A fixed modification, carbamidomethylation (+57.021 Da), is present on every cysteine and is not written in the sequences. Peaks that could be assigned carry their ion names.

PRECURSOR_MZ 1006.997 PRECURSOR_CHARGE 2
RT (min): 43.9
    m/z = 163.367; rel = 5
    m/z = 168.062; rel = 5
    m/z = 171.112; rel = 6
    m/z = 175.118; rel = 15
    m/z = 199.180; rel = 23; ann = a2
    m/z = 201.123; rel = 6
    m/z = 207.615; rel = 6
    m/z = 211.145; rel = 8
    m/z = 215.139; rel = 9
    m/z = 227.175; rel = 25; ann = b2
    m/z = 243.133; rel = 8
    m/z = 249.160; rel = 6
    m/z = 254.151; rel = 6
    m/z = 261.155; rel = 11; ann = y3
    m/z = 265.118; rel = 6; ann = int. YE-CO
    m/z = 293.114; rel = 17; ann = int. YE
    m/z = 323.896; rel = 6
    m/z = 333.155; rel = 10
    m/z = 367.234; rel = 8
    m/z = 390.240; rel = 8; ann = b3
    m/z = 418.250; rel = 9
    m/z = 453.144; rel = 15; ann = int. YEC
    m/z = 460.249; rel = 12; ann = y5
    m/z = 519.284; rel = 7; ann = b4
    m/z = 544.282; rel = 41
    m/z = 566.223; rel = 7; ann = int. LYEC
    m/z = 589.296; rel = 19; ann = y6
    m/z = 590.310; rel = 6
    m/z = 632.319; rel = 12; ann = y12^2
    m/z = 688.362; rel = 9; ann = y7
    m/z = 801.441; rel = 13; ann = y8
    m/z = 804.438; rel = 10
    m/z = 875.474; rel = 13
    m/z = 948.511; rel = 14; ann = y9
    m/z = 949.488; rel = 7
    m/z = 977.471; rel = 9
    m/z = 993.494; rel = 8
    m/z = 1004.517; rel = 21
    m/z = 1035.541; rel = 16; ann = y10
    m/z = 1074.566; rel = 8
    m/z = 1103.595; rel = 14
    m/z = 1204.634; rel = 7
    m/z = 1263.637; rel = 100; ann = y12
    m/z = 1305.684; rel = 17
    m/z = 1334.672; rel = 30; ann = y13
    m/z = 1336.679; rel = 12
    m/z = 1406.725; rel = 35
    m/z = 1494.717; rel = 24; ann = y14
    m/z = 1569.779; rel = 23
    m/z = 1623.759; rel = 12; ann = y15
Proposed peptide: LLYECAPMSFLVEQAGGK, 65%; alternatively LLYECAPMSFIVEQAGGK, 30%

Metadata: Sample organism: Nicotiana benthamiana. Protease used: trypsin. The measurements used Q Exactive as the mass spectrometer and HCD for fragmentation.